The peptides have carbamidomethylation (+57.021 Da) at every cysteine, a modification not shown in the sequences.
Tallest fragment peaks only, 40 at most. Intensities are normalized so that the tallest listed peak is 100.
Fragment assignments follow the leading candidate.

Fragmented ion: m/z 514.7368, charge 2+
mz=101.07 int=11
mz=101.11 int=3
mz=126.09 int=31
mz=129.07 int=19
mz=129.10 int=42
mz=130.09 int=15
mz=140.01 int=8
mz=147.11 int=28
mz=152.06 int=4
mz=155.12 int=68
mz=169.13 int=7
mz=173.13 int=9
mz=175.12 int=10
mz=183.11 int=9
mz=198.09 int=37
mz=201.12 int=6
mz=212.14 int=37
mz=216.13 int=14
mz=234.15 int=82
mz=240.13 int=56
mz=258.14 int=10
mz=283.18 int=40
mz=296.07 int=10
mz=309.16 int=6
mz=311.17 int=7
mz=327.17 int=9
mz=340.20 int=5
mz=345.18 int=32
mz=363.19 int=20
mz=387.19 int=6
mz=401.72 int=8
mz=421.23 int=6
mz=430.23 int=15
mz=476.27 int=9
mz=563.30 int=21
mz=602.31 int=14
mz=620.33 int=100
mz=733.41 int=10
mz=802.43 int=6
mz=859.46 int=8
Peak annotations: 101.07 [a2+]; 101.11 [imm. K]; 129.07 [b2+]; 129.10 [y1-H2O+]; 130.09 [y1-NH3+]; 147.11 [y1+]; 173.13 [int(SI-CO)]; 183.11 [int(SI-H2O)]; 198.09 [b3-H3PO4+]; 201.12 [int(SI)]; 216.13 [y2-H2O+]; 234.15 [y2+]; 240.13 [int(LGS-H2O)]; 258.14 [int(LGS)]; 296.07 [b3+]; 311.17 [b4-H3PO4+]; 345.18 [y3-H2O+]; 363.19 [y3+]; 387.19 [int(GSIE)]; 401.72 [y8-H3PO4++]; 430.23 [y9-H3PO4++]; 476.27 [y4+]; 563.30 [y5+]; 602.31 [y6-H2O+]; 620.33 [y6+]; 733.41 [y7+]; 802.43 [y8-H3PO4+]; 859.46 [y9-H3PO4+]
Best match: AGS(ph)LGSIESK
Assignment confidence: 0.99
Chemical formula: C39H70N11O19P
Error: +0.3 ppm
Explained intensity: 73%
Bond coverage: 8 of 9
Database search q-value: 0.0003

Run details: The sample material stems from Neurospora crassa. Sample details: strain: FGSC 2489; genotype: wild type; medium: Vogel's salts, pre-grown on 2% sucrose; treatment: D-glucose; dose: 2 mM; time: 2 minute; extract: IMAC phosphopeptide enrichment. Protease for the digest: trypsin. Instrument | Q Exactive.